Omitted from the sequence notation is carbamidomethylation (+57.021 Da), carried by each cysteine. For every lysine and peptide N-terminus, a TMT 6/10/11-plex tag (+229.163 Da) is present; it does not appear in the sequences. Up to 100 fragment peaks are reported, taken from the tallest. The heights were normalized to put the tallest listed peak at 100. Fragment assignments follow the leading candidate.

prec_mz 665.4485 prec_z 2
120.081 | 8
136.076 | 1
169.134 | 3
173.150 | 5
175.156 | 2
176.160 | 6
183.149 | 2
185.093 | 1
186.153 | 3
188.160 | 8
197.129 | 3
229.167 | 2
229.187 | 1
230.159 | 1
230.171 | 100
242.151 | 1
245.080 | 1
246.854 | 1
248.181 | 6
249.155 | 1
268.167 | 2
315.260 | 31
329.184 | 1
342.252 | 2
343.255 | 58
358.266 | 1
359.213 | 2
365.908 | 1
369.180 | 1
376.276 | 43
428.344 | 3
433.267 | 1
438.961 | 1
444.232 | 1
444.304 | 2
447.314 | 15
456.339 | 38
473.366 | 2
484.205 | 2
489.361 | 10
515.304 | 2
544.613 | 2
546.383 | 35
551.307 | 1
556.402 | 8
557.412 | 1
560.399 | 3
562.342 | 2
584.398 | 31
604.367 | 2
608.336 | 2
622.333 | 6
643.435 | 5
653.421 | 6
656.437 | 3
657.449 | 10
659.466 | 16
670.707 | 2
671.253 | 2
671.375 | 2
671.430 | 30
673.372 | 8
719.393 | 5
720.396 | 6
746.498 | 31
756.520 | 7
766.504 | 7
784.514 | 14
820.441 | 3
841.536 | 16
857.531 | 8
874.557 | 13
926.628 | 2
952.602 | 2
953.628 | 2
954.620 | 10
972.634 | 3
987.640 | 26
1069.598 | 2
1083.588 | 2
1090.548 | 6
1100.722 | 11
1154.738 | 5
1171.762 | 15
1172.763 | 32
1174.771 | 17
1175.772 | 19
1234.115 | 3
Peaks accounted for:
y1+ +K: 376.28
y2+ +L: 489.36
y3+ +G: 546.38
y4+ +L: 659.47
y5+ +S: 746.50
y6+ +Q: 874.56
y7+ +L: 987.64
b1+ +L: 343.26
b2+ +L: 456.34
b3+ +Q: 584.40
b4+ +S: 671.43
b5+ +L: 784.51
b6+ +G: 841.54
b7+ +L: 954.62
y1-H2O+: 358.27
y6-NH3+: 857.53
b4-H2O+: 653.42
b5-H2O+: 766.50
a1+: 315.26
a2+: 428.34
a3+: 556.40
a4+: 643.44
a5+: 756.52
a7+: 926.63
parent-H2O++: 656.44
int LQ: 242.15
int LQS: 329.18
intact tag: 230.17
Rank 1: LLQSLGLK - 99%
PTMs: only the fixed ones; Molecular formula: C56[13C]8H114N12[15N]2O15; Theoretical neutral mass: 1328.8797 Da; Precursor mass error: +2.1 ppm; Cleavages seen: 7 of 7; Observed mass: 1328.882 Da

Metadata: Sample species: Homo sapiens. Sample conditions: material: lung tissue; clinical group: never-smoker lung adenocarcinoma without EGFR or ALK alteration; extract: tryptic peptides, high-pH reversed-phase fraction, global proteome; fraction: 16. Peptides were generated by digestion with trypsin. Tandem mass spectra were obtained on Q Exactive by means of HCD fragmentation.